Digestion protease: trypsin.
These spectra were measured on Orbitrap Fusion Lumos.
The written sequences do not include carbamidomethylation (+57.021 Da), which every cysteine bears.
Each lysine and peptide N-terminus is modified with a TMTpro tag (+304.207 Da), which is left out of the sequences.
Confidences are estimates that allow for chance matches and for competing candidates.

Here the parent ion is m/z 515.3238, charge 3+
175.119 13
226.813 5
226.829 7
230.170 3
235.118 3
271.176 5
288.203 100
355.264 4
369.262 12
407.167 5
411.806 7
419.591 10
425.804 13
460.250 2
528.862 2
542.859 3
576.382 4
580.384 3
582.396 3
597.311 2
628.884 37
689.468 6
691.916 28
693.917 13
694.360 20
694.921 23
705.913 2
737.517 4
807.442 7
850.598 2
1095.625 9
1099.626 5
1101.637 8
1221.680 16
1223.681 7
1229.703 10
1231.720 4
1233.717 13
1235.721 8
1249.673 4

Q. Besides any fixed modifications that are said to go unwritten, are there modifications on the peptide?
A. No modifications to list.

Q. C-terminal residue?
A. The residue is arginine (R).

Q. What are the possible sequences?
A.
* KIPHGDIR (confidence 0.99)

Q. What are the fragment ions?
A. 175.119 y1+; 288.203 y2+; 460.250 y4+; 597.311 y5+; 694.360 y6+; 807.442 y7+; 737.517 b1+; 369.262 b1++; 850.598 b2+; 425.804 b2++; 542.859 b4++; 628.884 b6++; 271.176 y2-NH3+; 235.118 internal PH; 407.167 internal PHGD

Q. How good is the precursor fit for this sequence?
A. Calculation gives m/z 515.3237, hence an error of +0.3 ppm.

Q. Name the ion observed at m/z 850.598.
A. m/z 850.598 is due to b2+, that is, the first 2 residues (KI), charge 1+.

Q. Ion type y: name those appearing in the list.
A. y1, y2, y4, y5, y6 and y7.